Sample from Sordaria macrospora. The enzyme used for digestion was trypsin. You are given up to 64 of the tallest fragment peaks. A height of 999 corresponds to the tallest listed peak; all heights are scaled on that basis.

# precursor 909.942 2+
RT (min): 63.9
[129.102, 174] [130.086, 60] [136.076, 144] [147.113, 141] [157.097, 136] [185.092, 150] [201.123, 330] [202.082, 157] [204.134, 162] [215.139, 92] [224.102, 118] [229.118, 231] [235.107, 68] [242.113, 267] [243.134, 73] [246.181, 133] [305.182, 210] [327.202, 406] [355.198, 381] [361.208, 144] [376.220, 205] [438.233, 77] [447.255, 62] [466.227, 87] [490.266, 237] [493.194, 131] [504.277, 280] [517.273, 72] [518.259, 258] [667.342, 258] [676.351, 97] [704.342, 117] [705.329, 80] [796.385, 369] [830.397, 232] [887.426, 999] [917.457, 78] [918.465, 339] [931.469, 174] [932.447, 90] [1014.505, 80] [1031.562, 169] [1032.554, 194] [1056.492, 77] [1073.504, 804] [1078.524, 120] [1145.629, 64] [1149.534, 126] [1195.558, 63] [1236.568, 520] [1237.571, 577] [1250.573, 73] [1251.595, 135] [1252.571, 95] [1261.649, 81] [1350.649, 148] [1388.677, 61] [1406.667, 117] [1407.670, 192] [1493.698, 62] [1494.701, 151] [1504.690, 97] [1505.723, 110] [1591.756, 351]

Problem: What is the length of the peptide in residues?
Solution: 17 residues in total.

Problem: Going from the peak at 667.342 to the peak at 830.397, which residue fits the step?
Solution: The difference is 163.055, which corresponds to tyrosine (Y), residue mass 163.063.

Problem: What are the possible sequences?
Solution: {"VEPSGLYWGYYGAATGK": 0.99}

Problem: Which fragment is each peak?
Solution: y1-18 at 129.102; y1-17 at 130.086; imm(Y) at 136.076; y1 at 147.113; internal PS-28 at 157.097; internal PS at 185.092; a2 at 201.123; y2 at 204.134; internal PSG-18 at 224.102; b2 at 229.118; internal PSG at 242.113; y3 at 305.182; internal PSGL at 355.198; y4 at 376.220; y5 at 447.255; y6 at 504.277; internal PSGLY at 518.259; y7 at 667.342; internal PSGLYW at 704.342; y8 at 830.397; y9 at 887.426; b8 at 932.447; y10 at 1073.504; y11 at 1236.568; y11 13C at 1237.571; y13-18 at 1388.677; y13 at 1406.667; y13 13C at 1407.670; y14 at 1493.698

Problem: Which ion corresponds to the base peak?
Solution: The ion observed at m/z 887.426 is y9. It represents the last 9 residues (GYYGAATGK), charge 1+.

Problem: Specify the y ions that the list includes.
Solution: y1, y2, y3, y4, y5, y6, y7, y8, y9, y10, y11, y13 and y14.